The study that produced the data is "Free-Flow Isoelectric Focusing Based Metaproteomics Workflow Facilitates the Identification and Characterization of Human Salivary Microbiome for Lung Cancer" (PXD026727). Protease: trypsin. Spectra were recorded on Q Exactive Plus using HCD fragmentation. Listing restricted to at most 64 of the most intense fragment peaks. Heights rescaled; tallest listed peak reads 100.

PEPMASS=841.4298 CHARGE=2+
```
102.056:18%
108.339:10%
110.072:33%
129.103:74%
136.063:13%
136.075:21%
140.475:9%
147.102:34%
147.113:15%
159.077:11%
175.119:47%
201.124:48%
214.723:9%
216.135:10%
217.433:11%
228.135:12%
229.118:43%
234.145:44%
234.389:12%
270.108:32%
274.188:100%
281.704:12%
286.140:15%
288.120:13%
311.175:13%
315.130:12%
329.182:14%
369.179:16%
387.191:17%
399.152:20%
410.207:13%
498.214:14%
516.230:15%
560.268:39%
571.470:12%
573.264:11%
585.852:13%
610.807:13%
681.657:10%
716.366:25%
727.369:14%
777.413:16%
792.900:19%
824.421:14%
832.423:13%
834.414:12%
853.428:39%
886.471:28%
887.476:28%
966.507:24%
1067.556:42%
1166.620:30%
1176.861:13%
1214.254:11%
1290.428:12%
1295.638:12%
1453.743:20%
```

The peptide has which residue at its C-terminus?
K (lysine).

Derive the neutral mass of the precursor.
With 1.00728 as the proton mass, (m/z − 1.00728) × 2 = 1680.845 Da.

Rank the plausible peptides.
VEGTEVTLHRPNDSK
Estimated probability: 0.99

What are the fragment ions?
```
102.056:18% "E immonium"
108.339:10% "?"
110.072:33% "H immonium"
129.103:74% "y1-18"
136.063:13% "?"
136.075:21% "?"
140.475:9% "?"
147.102:34% "?"
147.113:15% "y1"
159.077:11% "internal GT"
175.119:47% "?"
201.124:48% "a2"
214.723:9% "?"
216.135:10% "y2-18"
217.433:11% "?"
228.135:12% "?"
229.118:43% "b2"
234.145:44% "y2"
234.389:12% "?"
270.108:32% "internal EGT-18"
274.188:100% "?"
281.704:12% "?"
286.140:15% "b3"
288.120:13% "internal EGT"
311.175:13% "?"
315.130:12% "?"
329.182:14% "?"
369.179:16% "b4-18"
387.191:17% "b4"
399.152:20% "?"
410.207:13% "?"
498.214:14% "b5-18"
516.230:15% "b5"
560.268:39% "y5"
571.470:12% "?"
573.264:11% "?"
585.852:13% "?"
610.807:13% "?"
681.657:10% "?"
716.366:25% "?"
727.369:14% "y13^2+"
777.413:16% "?"
792.900:19% "?"
824.421:14% "?"
832.423:13% "parent-18^2+"
834.414:12% "?"
853.428:39% "y7"
886.471:28% "?"
887.476:28% "?"
966.507:24% "?"
1067.556:42% "y9"
1166.620:30% "y10"
1176.861:13% "?"
1214.254:11% "?"
1290.428:12% "?"
1295.638:12% "?"
1453.743:20% "y13"
```

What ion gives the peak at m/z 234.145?
m/z: 234.145 | Ion: y2 | Description: the last 2 residues (SK), charge 1+